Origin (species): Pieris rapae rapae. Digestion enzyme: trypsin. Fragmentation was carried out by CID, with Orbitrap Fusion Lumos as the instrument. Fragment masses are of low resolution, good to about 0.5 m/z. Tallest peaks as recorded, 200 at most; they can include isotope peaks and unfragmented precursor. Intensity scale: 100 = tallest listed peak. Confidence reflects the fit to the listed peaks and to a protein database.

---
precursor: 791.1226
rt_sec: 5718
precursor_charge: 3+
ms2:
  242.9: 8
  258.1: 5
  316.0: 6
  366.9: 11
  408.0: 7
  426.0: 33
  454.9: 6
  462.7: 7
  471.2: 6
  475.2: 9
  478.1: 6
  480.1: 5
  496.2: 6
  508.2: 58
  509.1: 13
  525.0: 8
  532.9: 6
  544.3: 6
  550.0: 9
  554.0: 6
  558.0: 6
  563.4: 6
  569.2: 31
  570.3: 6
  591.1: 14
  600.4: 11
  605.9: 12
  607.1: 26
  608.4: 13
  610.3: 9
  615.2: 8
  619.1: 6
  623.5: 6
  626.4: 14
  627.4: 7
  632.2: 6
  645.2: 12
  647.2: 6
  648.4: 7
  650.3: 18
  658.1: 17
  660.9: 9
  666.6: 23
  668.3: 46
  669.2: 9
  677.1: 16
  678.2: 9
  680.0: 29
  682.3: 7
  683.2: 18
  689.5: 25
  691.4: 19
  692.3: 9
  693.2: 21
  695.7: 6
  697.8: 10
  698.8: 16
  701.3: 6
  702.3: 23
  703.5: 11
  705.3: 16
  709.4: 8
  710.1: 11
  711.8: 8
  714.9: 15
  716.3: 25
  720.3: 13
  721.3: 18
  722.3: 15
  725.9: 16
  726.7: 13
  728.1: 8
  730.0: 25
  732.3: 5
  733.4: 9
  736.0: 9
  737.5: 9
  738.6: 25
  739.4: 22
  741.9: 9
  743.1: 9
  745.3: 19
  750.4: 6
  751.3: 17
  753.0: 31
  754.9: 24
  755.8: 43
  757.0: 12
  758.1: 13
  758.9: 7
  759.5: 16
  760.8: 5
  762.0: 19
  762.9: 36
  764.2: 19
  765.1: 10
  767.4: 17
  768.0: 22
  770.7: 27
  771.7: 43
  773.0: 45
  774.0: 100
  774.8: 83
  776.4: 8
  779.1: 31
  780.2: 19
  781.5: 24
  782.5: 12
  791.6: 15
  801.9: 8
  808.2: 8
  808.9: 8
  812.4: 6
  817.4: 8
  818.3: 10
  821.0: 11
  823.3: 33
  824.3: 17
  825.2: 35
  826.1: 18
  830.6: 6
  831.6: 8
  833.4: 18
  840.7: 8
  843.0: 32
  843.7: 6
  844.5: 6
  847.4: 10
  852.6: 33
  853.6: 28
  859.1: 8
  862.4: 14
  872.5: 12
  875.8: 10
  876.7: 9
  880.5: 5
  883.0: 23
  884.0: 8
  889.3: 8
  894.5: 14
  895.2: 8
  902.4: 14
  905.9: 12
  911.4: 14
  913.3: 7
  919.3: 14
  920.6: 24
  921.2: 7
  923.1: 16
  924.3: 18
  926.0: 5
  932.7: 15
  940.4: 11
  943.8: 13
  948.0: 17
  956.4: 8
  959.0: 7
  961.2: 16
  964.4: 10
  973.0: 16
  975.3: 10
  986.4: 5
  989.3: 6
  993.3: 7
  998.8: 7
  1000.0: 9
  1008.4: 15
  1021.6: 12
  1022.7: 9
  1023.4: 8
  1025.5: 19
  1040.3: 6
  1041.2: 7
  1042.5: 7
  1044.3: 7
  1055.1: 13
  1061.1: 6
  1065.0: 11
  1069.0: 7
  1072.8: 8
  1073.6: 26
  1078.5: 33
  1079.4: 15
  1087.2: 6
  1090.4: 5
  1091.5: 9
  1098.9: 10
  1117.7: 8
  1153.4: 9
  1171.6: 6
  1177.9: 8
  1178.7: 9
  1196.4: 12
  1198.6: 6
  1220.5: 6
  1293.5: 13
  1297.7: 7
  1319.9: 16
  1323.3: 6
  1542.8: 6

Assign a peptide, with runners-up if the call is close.
VKDILVPLSATGVGTSILVGEFR [almost certain]

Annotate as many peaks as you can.
508.2 is y4, 720.3 is y6 +LV, 833.4 is y7 +I, 1021.6 is y9 +TS, 1078.5 is y10 +G, 852.6 is y17 2+, 647.2 is b13 2+, 883.0 is b18 2+, 932.7 is b19 2+ +V, 961.2 is b20 2+ +G, 1025.5 is b21 2+ +E, 650.3 is b6-H2O, 569.2 is b5 or b11 2+, 668.3 is b6 or y13 2+, 902.4 is y8-H2O or y18 2+, 509.1 is y4 isotope, 1022.7 is y9 isotope, 1079.4 is y10 isotope

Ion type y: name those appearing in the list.
y4, y6, y7, y9, y10 and y17.

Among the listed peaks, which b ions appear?
b13, b18, b19, b20 and b21.

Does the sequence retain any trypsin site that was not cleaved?
1 altogether: after K2.